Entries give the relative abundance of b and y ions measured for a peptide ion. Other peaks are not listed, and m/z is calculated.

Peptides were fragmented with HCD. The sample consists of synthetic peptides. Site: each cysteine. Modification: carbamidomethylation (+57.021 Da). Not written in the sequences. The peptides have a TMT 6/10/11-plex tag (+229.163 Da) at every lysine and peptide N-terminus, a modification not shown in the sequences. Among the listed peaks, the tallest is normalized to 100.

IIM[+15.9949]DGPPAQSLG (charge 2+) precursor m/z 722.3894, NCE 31
1255.6554, 3% [b10]
1168.6234, 9% [b9]
1040.5648, 26% [b8]
872.4749, 11% [b6]
775.4221, 100% [b5]
718.4007, 19% [b4]
669.3566, 7% [y7]
603.3737, 7% [b3]
572.3038, 2% [y6]
456.3383, 10% [b2]
404.2140, 3% [y4]
343.2543, 9% [b1]
276.1554, 4% [y3]
189.1234, 5% [y2]

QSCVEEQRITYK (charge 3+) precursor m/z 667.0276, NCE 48
1090.5037, 8% [b7]
962.4451, 16% [b6]
833.4025, 45% [b5]
821.4270, 4% [y11(2+)]
753.4708, 23% [y4]
704.3599, 49% [b4]
640.3867, 56% [y3]
623.8060, 4% [b8(2+)]
605.2914, 100% [b3]
583.8402, 5% [y7(2+)]
539.3391, 61% [y2]
519.3189, 17% [y6(2+)]
455.2896, 3% [y5(2+)]
445.2608, 49% [b2]
376.2757, 87% [y1]
358.2288, 83% [b1]

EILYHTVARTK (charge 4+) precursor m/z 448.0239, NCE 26
748.4443, 40% [b4]
602.8536, 20% [y8(2+)]
585.3809, 50% [b3]
521.3220, 55% [y7(2+)]
493.7791, 5% [b6(2+)]
472.2969, 25% [b2]
452.7925, 100% [y6(2+)]
443.2552, 15% [b5(2+)]
402.2687, 15% [y5(2+)]
359.2128, 5% [b1]
347.8837, 35% [y7(3+)]

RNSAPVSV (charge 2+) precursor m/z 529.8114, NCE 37
941.5366, 3% [b7]
854.5046, 10% [b6]
755.4362, 2% [b5]
658.3834, 22% [b4]
587.3463, 4% [b3]
500.3142, 2% [b2]
472.2766, 6% [y5]
471.2719, 34% [b7(2+)]
427.7559, 52% [b6(2+)]
401.2395, 9% [y4]
386.2713, 3% [b1]
378.2217, 100% [b5(2+)]
329.6953, 25% [b4(2+)]
205.1183, 38% [y2]
118.0863, 9% [y1]

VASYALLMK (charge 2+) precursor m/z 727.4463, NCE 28
1125.6539, 44% [y8]
1078.6168, 16% [b8]
1054.6168, 21% [y7]
967.5848, 14% [y6]
947.5764, 36% [b7]
834.4922, 45% [b6]
804.5215, 39% [y5]
733.4844, 48% [y4]
721.4082, 59% [b5]
650.3711, 40% [b4]
620.4003, 54% [y3]
507.3162, 70% [y2]
487.3078, 43% [b3]
400.2757, 60% [b2]
376.2757, 77% [y1]
329.2386, 100% [b1]

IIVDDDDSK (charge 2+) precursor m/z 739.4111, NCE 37
1135.5680, 22% [y8]
1102.5465, 3% [b8]
1022.4839, 18% [y7]
1015.5145, 19% [b7]
923.4155, 19% [y6]
900.4876, 12% [b6]
808.3886, 20% [y5]
785.4606, 14% [b5]
693.3616, 18% [y4]
670.4337, 22% [b4]
578.3347, 25% [y3]
555.4067, 15% [b3]
463.3078, 61% [y2]
456.3383, 44% [b2]
376.2757, 27% [y1]
343.2543, 100% [b1]

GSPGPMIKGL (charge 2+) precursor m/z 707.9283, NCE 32
1128.6648, 11% [y9]
1041.6328, 69% [y8]
944.5800, 11% [y7]
887.5586, 15% [y6]
869.4752, 19% [b7]
790.5058, 4% [y5]
756.3912, 14% [b6]
659.4653, 14% [y4]
642.3809, 35% [b9(2+)]
613.8702, 77% [b8(2+)]
564.8361, 9% [y9(2+)]
546.3813, 37% [y3]
528.2979, 16% [b4]
521.3201, 28% [y8(2+)]
471.2765, 2% [b3]
444.2829, 6% [y6(2+)]
374.2237, 100% [b2]
287.1917, 20% [b1]